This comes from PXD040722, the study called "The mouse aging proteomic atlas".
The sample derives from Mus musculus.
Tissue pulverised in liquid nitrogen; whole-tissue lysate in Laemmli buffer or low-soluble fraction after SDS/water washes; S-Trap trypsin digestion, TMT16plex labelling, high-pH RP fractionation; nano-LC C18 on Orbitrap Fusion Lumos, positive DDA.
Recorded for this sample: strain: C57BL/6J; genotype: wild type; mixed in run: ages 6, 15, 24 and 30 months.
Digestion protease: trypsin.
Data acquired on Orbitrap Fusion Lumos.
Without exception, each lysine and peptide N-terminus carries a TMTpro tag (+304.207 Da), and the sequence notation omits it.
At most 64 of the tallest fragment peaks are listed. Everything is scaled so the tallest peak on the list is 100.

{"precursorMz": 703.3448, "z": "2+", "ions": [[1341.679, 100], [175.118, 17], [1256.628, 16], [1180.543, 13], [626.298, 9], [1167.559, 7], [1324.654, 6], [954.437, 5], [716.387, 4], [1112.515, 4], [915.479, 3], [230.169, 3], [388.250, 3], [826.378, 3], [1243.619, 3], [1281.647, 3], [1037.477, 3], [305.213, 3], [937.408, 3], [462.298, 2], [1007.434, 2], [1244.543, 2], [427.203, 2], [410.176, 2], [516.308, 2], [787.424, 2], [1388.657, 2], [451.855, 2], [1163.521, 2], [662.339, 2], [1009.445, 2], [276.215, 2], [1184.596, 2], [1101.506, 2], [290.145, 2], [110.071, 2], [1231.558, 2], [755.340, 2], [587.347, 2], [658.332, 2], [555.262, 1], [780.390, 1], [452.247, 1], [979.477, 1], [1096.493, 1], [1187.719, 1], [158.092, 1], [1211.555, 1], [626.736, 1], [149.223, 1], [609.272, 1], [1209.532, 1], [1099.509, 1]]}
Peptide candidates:
1. M[+15.9949]QAEAQHDR (firm, 99%)
Mods: oxidation on M1; Calculated monoisotopic mass: 1404.6741 Da; Error: +0.7 ppm; Share of listed intensity explained: 30%; Backbone bonds with an ion: 8 of 8; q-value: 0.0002; Measured neutral mass: 1404.675 Da; Residues whose order the peaks leave open: none
Marked peaks: {"y_1": 175.118, "y_2": 290.145, "y_3": 427.203, "y_4": 555.262, "y_5": 626.298, "y_6": 755.340, "y_7": 826.378, "y_8": 954.437, "b_1": 452.247, "b_4": 780.390, "b_6": 979.477, "b_8": 1231.558, "y_1-NH3": 158.092, "y_3-NH3": 410.176, "y_5-NH3": 609.272, "y_8-NH3": 937.408, "b_2-CH4SO": 516.308, "b_3-CH4SO": 587.347, "b_4-CH4SO": 716.387, "b_5-CH4SO": 787.424, "b_6-CH4SO": 915.479, "b_7-NH3": 1099.509, "b_8-CH4SO": 1167.559, "Imm-H": 110.071, "whole tag": 305.213}